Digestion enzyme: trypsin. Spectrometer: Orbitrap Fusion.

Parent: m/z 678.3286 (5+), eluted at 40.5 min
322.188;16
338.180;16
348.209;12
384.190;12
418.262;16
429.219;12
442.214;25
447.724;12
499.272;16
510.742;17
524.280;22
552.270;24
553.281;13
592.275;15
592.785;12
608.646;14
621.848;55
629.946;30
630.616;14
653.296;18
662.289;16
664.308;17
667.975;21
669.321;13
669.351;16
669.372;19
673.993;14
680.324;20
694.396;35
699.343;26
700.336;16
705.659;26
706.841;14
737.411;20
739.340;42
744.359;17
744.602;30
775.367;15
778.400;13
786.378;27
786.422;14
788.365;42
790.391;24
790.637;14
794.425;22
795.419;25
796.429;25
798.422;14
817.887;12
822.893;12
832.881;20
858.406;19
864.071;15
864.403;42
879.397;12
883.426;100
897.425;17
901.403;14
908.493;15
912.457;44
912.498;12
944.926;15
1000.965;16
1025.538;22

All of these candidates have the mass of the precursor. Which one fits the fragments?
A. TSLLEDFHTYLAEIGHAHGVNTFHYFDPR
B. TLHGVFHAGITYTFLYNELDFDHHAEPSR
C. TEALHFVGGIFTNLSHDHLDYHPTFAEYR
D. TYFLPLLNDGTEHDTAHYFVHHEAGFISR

Answer: C
Counting the matched b and y ions gives 0 for A, 0 for B, 18 for C and 0 for D.

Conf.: near certain, 99%
Labelled peaks: int ALH (322.188), y2 (338.180), y7++ (442.214), b9-H2O++ (447.724), y8++ (510.742), a5 (524.280), b5 (552.270), y9++ (592.275), y15+++ (629.946), b6 (699.343), y17+++ (705.659), y18+++ (739.340), y6 (786.378), y19+++ (788.365), b15++ (794.425), b7 (798.422), y22+++ (864.071), y22+++ 13C (864.403), y7 (883.426), b9 (912.457), y16++ (1000.965), b10 (1025.538)